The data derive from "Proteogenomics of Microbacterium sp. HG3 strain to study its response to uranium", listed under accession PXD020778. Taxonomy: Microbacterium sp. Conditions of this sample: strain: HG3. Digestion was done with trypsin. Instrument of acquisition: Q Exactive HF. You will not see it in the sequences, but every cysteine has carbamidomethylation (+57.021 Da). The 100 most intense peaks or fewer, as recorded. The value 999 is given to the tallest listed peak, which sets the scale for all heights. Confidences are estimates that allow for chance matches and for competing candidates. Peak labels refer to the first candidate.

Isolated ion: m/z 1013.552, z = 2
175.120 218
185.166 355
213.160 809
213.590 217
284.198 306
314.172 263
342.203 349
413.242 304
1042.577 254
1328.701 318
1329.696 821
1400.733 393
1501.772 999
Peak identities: 213.16 is b2, 185.17 is a2, 342.20 is b3, 1328.70 is y13, 413.24 is b4, 314.17 is internal-LEA, 1042.58 is y10, 175.12 is y1
Shortlist:
  VLEALTAANTQIDAAIAQGR [high]
PTMs: none
Chemical formula: C86H148N26O30
Theoretical neutral mass: 2025.0855 Da
Intensity explained: 51%
Neutral mass: 2025.089 Da
Residues whose order the peaks leave open: V1-L2, L5-A7, A8-T10, Q11-G19